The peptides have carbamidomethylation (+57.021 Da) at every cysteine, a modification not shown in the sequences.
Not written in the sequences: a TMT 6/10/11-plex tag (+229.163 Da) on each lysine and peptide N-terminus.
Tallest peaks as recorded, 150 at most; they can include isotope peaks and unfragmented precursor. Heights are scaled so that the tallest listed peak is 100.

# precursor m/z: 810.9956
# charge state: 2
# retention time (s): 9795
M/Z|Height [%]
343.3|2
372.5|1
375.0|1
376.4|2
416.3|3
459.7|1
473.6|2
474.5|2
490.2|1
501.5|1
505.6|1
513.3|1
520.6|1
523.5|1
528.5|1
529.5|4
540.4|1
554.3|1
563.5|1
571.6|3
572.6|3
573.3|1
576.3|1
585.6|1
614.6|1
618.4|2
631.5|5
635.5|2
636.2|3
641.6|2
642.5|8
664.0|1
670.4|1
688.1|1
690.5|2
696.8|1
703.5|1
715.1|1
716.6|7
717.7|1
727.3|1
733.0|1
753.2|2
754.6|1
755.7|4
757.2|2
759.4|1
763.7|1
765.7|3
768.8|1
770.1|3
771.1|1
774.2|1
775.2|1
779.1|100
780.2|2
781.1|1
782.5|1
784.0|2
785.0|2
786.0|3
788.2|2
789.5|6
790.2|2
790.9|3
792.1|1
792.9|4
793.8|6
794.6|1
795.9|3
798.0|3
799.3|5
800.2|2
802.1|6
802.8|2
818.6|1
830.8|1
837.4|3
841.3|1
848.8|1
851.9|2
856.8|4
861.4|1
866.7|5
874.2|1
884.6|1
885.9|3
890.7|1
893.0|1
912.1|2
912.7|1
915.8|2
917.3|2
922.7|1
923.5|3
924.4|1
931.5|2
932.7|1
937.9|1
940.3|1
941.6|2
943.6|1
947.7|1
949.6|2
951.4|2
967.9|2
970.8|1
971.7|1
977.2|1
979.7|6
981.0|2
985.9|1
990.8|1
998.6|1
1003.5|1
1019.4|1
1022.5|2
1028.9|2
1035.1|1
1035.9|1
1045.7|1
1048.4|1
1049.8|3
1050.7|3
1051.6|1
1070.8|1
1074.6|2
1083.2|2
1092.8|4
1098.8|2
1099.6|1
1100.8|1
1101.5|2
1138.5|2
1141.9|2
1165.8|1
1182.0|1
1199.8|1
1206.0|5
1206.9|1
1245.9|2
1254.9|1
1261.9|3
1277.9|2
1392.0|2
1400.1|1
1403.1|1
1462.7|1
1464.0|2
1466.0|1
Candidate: WIIITELM(ox)K
Estimated confidence: 99%
PTMs: oxidation on M8 | Molecular formula: C71[13C]8H131N13[15N]2O18S | Precursor mass error: +2.5 ppm | Share of listed intensity explained: 14% | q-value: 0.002 | Order taken from the database: E6-M8
What each peak is:
y1	376.4
y4	765.7
y5	866.7
y6	979.7
y7	1092.8
y8	1206.0
b1	416.3
b2	529.5
b3	642.5
b4	755.7
b5	856.8
p-H2O²⁺	802.1
y8 iso1	1206.9

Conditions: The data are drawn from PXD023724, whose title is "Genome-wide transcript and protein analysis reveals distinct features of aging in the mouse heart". Sample source (organism): Mus musculus. Protease: trypsin. Peptides were fragmented with CID and the spectra were recorded on Orbitrap Fusion. Low-resolution MS/MS; allow 0.5 m/z on fragment masses.